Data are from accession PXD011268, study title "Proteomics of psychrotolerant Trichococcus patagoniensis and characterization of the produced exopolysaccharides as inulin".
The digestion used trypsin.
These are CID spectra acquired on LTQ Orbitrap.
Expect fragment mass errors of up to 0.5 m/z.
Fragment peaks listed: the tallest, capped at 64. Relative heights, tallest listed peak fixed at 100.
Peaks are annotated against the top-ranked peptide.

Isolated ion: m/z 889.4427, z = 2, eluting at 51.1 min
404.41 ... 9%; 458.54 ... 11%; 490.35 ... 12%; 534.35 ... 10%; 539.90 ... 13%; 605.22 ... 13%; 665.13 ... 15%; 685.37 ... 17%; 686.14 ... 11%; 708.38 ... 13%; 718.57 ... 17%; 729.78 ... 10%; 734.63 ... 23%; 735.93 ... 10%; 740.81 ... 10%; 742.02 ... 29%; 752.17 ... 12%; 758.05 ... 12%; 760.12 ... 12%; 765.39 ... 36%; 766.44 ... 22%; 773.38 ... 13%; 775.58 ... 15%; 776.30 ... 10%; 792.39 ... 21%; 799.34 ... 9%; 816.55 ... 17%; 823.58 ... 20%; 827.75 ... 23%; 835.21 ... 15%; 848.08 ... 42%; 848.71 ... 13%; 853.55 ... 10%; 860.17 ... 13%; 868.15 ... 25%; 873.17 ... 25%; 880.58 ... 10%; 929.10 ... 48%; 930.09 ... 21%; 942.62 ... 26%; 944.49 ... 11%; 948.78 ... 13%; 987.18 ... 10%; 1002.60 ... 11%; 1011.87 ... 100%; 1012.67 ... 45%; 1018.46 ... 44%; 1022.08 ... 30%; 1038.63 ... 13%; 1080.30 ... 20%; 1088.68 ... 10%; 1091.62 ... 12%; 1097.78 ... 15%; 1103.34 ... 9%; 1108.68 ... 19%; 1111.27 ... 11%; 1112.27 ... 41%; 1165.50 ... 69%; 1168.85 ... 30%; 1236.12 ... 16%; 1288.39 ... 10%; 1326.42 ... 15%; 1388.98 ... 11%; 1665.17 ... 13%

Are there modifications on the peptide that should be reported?
No, nothing to report.

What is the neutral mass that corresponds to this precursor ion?
The value is 1776.871 Da, the product of (m/z − 1.00728) and 2.

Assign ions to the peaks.
  490.35 y3 +EWR
  605.22 y4 +D
  848.08 y6 +NE
  1018.46 y8 +GL
  1165.50 y9 +F
  776.30 y13(2+)
  944.49 y7-NH3
  799.34 b8-H2O
  880.58 precursor-H2O(2+)

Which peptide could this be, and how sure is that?
LLSLDAFGLNEDEWR, 0.99

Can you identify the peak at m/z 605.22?
m/z 605.22 is y4: the last 4 residues (DEWR), charge 1+.

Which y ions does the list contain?
y3, y4, y6, y8, y9 and y13.

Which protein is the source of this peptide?
DNA helicase-2/ATP-dependent DNA helicase PcrA (C8U37_11446, A0A2T5IHK1), residues 461 to 475.